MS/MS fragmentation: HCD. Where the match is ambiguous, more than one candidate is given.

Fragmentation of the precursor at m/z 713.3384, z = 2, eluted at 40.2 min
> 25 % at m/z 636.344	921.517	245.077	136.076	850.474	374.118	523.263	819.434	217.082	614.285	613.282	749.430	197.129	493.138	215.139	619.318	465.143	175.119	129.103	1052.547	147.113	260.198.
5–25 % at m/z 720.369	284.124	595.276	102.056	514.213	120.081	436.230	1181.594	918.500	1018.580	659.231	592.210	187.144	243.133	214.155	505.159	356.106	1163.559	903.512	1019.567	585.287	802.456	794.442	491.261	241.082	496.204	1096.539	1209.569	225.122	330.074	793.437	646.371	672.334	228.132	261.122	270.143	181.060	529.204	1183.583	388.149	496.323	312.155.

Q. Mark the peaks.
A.
y1 +R: 175.12
y3 +FN: 436.23
y4 +S: 523.26
y5 +L: 636.34
y6 +I: 749.43
y7 +T: 850.47
y8 +A: 921.52
y9 +M: 1052.55
y10 +E: 1181.59
b2 +DE: 245.08
b3 +E: 374.12
b4 +M: 505.16
y5-NH3: 619.32
y8-H2O: 903.51
b3-H2O: 356.11
b6-H2O: 659.23
a2: 217.08
int(TI-CO): 187.14
int(TI-H2O): 197.13
int(TI): 215.14
imm(E): 102.06
imm(F): 120.08

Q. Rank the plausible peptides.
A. DEEMATILSFNR
Reliability: near certain
Other candidates: -